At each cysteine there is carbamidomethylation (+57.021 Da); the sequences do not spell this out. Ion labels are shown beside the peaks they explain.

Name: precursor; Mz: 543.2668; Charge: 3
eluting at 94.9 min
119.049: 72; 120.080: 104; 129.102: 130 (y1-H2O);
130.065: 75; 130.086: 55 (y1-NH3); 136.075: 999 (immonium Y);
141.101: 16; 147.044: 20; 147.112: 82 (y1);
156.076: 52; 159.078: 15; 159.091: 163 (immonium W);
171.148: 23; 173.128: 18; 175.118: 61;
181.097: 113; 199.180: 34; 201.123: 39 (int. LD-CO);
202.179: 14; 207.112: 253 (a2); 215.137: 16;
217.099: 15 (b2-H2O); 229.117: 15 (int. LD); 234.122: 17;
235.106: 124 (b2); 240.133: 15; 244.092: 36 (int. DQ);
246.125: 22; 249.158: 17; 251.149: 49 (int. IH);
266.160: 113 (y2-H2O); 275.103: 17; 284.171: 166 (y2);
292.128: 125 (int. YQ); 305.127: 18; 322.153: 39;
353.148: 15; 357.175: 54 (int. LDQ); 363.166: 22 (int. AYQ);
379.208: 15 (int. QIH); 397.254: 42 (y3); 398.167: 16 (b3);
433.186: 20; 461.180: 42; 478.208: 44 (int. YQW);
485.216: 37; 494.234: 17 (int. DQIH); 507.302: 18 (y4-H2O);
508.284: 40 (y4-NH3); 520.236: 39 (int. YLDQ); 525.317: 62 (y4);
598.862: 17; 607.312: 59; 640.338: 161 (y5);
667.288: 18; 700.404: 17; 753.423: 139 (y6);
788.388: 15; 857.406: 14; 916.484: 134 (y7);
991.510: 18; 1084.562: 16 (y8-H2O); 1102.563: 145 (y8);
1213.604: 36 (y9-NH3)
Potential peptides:
1. YAYQWYLDQIHK, 99%
Molecular formula: C79H106N18O20 | Monoisotopic mass: 1626.7831 Da | Protein: UspA domain-containing protein (MEDL_14608, A0A8S3QYF4) | Residues: 24-35 | Organism: Mytilus edulis | Neutral mass: 1626.779 Da

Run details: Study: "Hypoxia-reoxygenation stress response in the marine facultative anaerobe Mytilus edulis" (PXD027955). Sampled organism(s): Mytilus edulis. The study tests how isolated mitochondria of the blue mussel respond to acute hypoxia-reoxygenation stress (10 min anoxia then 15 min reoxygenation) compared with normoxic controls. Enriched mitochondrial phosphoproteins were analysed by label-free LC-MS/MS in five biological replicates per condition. Experimental condition: material: digestive gland mitochondria; extract: phosphoprotein enrichment; treatment: normoxic control. Protein cleavage by trypsin. These spectra were measured on Q Exactive.